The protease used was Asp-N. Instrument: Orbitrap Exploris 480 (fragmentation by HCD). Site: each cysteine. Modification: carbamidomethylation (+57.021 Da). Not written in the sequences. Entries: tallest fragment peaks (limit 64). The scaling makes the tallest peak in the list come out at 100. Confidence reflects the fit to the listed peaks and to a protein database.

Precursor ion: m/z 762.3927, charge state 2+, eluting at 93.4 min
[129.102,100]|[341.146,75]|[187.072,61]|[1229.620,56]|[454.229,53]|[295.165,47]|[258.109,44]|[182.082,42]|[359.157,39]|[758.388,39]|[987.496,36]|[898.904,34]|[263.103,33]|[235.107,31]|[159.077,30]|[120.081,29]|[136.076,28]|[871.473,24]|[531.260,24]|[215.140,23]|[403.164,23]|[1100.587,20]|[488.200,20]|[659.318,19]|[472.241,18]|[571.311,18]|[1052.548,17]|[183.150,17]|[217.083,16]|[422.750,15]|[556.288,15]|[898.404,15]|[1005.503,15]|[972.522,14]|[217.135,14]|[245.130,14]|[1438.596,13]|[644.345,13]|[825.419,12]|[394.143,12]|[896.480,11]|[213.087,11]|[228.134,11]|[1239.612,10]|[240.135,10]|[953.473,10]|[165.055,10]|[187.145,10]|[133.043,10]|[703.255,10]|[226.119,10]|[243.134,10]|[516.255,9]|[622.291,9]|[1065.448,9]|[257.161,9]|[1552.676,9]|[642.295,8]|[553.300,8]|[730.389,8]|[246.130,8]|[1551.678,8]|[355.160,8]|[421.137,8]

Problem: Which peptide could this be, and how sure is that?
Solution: DAATIVQKCLEIY, 99%

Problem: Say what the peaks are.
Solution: 341.146: b4-H2O+, 187.072: b2+, 1229.620: b11+, 454.229: b5-H2O+, 295.165: y2+, 258.109: b3+, 182.082: y1+, 359.157: b4+, 987.496: b9+, 159.077: a2+, 136.076: Imm-Y, 531.260: KCLE internal, 215.140: TI internal, 403.164: CLE internal, 1100.587: b10+, 472.241: b5+, 571.311: b6+, 1052.548: y8+, 825.419: y6+, 228.134: VQ internal, 953.473: y7+, 187.145: TI-CO internal, 133.043: Imm-C(cam), 243.134: LE internal, 257.161: QK internal, 553.300: b6-H2O+

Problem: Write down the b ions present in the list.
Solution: b2, b3, b4, b5, b6, b9, b10 and b11.

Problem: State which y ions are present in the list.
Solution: y1, y2, y6, y7 and y8.

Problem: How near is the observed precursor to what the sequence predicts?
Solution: Against the calculated m/z of 762.3923, the error is +0.5 ppm.

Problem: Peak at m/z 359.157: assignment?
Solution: At m/z 359.157 the ion is b4+, which denotes the first 4 residues (DAAT), charge 1+.